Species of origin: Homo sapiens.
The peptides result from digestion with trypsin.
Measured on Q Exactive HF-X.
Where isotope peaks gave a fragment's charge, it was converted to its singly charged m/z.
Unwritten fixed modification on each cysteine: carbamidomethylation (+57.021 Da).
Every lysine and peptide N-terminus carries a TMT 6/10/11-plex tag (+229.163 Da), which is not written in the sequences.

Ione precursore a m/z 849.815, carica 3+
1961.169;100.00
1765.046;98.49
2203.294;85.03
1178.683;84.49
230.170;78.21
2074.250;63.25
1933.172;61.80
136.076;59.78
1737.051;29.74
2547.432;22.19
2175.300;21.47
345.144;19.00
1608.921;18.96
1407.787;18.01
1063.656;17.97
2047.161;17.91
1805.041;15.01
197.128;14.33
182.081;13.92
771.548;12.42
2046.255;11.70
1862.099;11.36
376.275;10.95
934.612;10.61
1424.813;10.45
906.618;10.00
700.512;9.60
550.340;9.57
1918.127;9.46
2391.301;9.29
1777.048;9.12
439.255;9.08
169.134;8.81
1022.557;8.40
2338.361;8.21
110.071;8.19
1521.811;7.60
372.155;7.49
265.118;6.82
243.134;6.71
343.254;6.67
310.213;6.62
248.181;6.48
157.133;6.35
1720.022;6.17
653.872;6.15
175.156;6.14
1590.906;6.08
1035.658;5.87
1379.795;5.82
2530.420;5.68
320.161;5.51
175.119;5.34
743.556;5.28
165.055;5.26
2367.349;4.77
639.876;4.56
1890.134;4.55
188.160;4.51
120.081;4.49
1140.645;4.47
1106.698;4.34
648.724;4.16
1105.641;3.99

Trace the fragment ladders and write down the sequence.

Precursor (3+) at m/z 849.815: neutral mass 2546.423 Da.

y series from the C-terminal end, starting value H2O + H+ (19.018):
y1 182.081: +163.063 = Y
y2 345.144: +163.063 = Y
y? 1140.645: +795.501 = unidentified residues
Taking the last y ion from MH+ leaves 1406.79 = unidentified residues

From the N-terminus, the b series, with one proton (1.007) as its origin:
b1 343.254: +342.247 = L/I with the terminal +229.16
b2 700.512: +357.258 = K(+229.16)
b3 771.548: +71.036 = A
b4 934.612: +163.064 = Y
b5 1063.656: +129.044 = E
b6 1178.683: +115.027 = D
b8 1407.787: +229.104 = a gap consistent with Q + T
b9 1765.046: +357.259 = K(+229.16)
b10 1862.099: +97.053 = P
b11 1961.169: +99.070 = V
b12 2074.250: +113.081 = L/I
b13 2203.294: +129.044 = E
Taking water and the last b ion from MH+ leaves 326.13 = perhaps Y + Y

These singly charged ions give only part of the sequence: LKAYED[229.104 Da]KPVLEYY. L = Leu or Ile.

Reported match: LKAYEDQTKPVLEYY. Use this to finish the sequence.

- QT: calculated 229.106, observed 229.104
Calculated mass 2546.424 Da; observed 2546.423 Da.

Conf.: confident, 99%
Fragment assignments:
- 136.08: immonium Y
- 169.13: internal-PV-CO
- 182.08: y1
- 197.13: internal-PV
- 230.17: intact tag
- 243.13: internal-LE
- 310.21: internal-PVL
- 343.25: b1
- 345.14: y2
- 439.26: internal-PVLE
- 653.87: b7^2
- 700.51: b2
- 743.56: a3
- 771.55: b3
- 906.62: a4
- 934.61: b4
- 1035.66: a5
- 1063.66: b5
- 1140.65: y7
- 1178.68: b6
- 1379.80: a8
- 1407.79: b8
- 1737.05: a9
- 1765.05: b9
- 1862.10: b10
- 1933.17: a11
- 1961.17: b11
- 2046.26: a12
- 2074.25: b12
- 2175.30: a13
- 2203.29: b13
- 2547.43: precursor